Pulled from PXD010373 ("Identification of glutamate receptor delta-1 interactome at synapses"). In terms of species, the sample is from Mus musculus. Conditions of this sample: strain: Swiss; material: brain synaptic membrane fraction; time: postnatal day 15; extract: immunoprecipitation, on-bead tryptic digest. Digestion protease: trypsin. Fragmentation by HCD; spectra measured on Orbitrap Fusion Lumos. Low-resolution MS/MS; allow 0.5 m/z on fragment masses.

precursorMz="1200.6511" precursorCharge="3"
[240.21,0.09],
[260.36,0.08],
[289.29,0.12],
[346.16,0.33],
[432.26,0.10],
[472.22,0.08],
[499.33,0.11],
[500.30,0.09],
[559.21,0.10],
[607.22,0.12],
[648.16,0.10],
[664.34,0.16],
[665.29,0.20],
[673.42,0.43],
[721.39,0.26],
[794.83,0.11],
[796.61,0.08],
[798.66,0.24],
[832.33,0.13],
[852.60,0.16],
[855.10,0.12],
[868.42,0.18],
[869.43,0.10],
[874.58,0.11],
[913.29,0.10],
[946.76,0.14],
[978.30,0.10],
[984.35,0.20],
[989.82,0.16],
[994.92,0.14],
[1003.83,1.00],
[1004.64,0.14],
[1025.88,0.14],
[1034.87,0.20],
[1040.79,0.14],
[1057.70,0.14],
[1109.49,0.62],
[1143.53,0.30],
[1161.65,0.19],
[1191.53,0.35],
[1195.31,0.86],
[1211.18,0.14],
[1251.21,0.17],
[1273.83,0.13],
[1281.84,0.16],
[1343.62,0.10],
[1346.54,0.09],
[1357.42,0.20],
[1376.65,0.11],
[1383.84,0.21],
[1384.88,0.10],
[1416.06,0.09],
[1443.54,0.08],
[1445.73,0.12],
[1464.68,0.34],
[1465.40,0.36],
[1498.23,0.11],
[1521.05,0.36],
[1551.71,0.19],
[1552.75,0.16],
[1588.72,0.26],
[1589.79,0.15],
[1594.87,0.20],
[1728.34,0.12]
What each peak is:
* 260.36 = y2
* 499.33 = y5
* 1383.84 = y14
* 1594.87 = y16
* 1416.06 = y27²⁺
* 1521.05 = y29²⁺
* 432.26 = b4
* 673.42 = b6
* 1003.83 = b18²⁺
* 1109.49 = b20²⁺
* 1551.71 = b29²⁺
* 1034.87 = b29³⁺
* 1464.68 = y28²⁺ or b13
* 1384.88 = y14 M+1
Call: SSEQKLPLQRLPSQGNELPNPSVVLSTNSPAALK
Confidence: 90%
Theoretical neutral mass: 3598.9319 Da
Precursor mass error: -0.1 ppm
Cleavages seen: 8 of 33
Protein match: Rho guanine nucleotide exchange factor 26 (Arhgef26, D3YYY8)
Location: 209-242
Protein's organism: Mus musculus
Order not shown by the fragments: S1-Q4, L8-L18, P19-N20, P21-S29, P30-A32, L33-K34